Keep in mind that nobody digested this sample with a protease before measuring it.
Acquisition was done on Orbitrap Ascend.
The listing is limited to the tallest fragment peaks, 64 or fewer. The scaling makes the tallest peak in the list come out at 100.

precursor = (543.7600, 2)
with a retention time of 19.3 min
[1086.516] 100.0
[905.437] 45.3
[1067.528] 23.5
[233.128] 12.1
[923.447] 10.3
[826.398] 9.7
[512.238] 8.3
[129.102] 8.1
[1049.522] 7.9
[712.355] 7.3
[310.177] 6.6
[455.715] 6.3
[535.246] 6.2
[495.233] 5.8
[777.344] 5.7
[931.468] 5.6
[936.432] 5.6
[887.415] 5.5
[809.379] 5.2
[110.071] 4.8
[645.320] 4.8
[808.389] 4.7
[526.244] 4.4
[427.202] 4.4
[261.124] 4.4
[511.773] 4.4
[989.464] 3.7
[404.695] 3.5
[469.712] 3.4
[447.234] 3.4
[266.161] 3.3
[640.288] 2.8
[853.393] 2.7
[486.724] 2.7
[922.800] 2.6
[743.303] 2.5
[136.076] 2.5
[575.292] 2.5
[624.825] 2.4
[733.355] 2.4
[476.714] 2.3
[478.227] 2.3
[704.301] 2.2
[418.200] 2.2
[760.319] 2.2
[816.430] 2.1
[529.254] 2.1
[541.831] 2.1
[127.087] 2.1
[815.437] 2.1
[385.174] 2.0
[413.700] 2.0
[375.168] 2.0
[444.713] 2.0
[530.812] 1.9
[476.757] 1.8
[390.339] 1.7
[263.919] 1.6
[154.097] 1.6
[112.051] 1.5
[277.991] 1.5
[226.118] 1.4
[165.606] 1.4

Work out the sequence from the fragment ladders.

The neutral mass is 1085.505 Da for the 2+ precursor at m/z 543.7600.

Here is the y series, read from the C-terminus and starting from water plus a proton (19.018):
y2 310.177: +291.159 = maybe K + Y; order not shown
y3 447.234: +137.057 = H
y4 575.292: +128.058 = Q
y5 712.355: +137.063 = H
y6 826.398: +114.043 = N
y7 989.464: +163.066 = Y
Remainder from the last y ion to MH+: 97.05 = P

b-ion series, N-terminus onward, starting at 1.007 (a proton):
b2 261.124: +260.117 = maybe L/I + M(+15.99), or P + Y; order not shown
b3 375.168: +114.044 = N
b5 640.288: +265.120 = maybe H + Q; order not shown
b6 777.344: +137.056 = H
b7 905.437: +128.093 = K
MH+ minus water minus the last b ion: 163.07 = Y

matched_peptide = PYNHQHKY; calculated_mass = 1085.504 Da.

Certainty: 99%
Peak labels:
y2	310.177
y3	447.234
y4	575.292
y5	712.355
y6	826.398
y6²⁺	413.700
y7	989.464
y7²⁺	495.233
b2	261.124
b3	375.168
b5	640.288
b6	777.344
b7	905.437
y6-NH3	809.379
y7-NH3²⁺	486.724
b6-NH3	760.319
b7-H2O	887.415
b7-NH3²⁺	444.713
a2	233.128
prec-NH3²⁺	535.246
prec	1086.516
imm. H	110.071
imm. Y	136.076